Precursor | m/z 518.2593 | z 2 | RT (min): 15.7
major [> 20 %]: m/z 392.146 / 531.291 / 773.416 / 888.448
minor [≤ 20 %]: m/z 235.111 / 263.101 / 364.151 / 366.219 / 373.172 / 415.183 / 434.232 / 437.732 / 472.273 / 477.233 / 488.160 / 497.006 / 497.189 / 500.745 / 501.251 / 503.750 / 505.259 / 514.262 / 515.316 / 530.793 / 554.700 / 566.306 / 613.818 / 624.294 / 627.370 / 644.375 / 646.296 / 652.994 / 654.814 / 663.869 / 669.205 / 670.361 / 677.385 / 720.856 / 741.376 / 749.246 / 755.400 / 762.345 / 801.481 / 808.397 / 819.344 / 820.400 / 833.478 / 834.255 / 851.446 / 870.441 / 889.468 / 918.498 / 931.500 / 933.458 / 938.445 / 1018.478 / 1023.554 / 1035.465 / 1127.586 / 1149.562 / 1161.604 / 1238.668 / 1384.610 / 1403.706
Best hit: FDEIPSTAR
Match confidence: near certain, 99%
Mods: none
Chemical formula: C45H70N12O16
Theoretical neutral mass: 1034.5033 Da
Bond coverage: 5 of 8
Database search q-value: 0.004
Cleavage: one end was not made by the enzyme
Residues the ladder does not order: S6-R9
Peak assignments: y5 = 531.291; y7 = 773.416; b3 = 392.146; y8 = 888.448; y5-NH3 = 514.262; y6 = 644.375; y7-H2O = 755.400; b2 = 263.101; y8-H2O = 870.441; y4 = 434.232; a3 = 364.151; a2 = 235.111

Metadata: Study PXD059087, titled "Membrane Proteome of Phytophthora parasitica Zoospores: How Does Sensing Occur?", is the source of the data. Species sampled: Phytophthora nicotianae. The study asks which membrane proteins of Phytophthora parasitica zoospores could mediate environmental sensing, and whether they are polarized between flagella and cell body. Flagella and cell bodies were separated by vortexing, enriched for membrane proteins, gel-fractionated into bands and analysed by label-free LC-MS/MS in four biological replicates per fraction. Experimental condition: material: zoospore flagella membrane fraction; time: zoospore stage; medium: V8 liquid medium, then 2% water agar for 7 days, zoospores released in water; extract: membrane-enriched (Mem-PER), SDS-PAGE gel band in-gel tryptic digest. The peptides result from digestion with trypsin. Recorded on timsTOF Pro.